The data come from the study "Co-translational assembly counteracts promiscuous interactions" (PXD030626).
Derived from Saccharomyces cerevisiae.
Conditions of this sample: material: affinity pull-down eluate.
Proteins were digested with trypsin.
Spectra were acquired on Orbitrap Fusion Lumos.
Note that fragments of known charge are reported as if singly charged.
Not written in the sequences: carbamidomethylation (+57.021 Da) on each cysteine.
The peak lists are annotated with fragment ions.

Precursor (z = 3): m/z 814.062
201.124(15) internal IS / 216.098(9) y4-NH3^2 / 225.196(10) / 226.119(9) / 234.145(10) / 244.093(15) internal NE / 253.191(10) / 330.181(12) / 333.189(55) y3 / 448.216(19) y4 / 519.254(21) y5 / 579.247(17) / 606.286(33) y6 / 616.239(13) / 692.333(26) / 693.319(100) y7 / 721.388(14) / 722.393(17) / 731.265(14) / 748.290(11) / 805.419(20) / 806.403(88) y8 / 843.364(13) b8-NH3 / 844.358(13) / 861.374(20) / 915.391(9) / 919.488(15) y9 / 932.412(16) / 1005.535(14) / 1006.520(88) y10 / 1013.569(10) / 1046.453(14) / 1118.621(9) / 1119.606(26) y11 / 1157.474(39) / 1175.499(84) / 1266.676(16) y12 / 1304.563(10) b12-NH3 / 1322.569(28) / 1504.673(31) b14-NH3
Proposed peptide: QANGNFDIANEFISILSSAN[Deamidated]GTR
P(correct): 85%
Also possible: QAN[Deamidated]GNFDIANEFISILSSANGTR, 5%
PTMs: deamidation on N20; Formula: C104H162N30O38; Theoretical neutral mass: 2439.1666 Da; Explained intensity: 56%; Backbone bonds with an ion: 10 of 22; Observed mass: 2439.164 Da; Residues whose order the peaks leave open: Q1-E11, G21-R23